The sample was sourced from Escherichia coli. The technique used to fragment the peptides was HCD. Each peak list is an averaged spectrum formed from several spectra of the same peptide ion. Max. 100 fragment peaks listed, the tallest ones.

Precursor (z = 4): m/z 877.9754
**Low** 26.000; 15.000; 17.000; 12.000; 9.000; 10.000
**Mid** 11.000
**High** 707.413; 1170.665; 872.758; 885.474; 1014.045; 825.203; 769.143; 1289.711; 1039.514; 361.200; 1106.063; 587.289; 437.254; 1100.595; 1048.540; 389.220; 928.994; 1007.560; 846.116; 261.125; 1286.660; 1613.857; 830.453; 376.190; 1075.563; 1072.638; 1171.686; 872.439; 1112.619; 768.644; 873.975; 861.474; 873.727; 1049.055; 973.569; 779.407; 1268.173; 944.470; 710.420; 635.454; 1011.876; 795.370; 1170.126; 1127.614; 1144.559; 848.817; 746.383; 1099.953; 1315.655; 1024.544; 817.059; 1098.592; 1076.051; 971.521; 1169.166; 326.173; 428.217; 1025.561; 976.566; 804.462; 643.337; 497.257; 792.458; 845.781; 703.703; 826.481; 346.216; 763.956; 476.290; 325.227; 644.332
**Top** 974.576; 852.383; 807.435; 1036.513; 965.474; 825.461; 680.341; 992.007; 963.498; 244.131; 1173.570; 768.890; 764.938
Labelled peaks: 437.254 y3 +YVR, 680.341 y6 +GAD, 795.370 y7 +N(+0.98), 852.383 y8 +G, 965.474 y9 +I, 1036.513 y10 +A, 1173.570 y11 +H, 587.289 y11^2+, 1286.660 y12 +L, 963.498 y19^2+, 992.007 y20^2+ +G, 1048.540 y21^2+ +L, 1106.063 y22^2+ +D, 1170.126 y23^2+ +K, 1268.173 y25^2+ +PV, 845.781 y25^3+, 1011.876 y31^3+, 1098.592 y33^3+ +FL, 1127.614 y34^3+ +S, 476.290 b4, 804.462 b8, 974.576 b10 +GL, 707.413 b14^2+, 763.956 b15^2+ +L, 792.458 b16^2+ +G, 976.566 b20^2+, 848.817 b26^3+, 873.727 parent-17^4+, 244.131 internal KD, 325.227 internal PVK, 389.220 internal FLGA, 846.116 y25^3+ M+1, 873.975 parent-17^4+ M+1, 1049.055 y21^2+ M+1
Likeliest peptide: KSFLGATVGLPVKDLGPASLAAELHAIGN(+0.98)GADYVR 99%
Chemical formula: C158H254N42O48
Calculated monoisotopic mass: 3507.8726 Da
Bond coverage: 19 of 34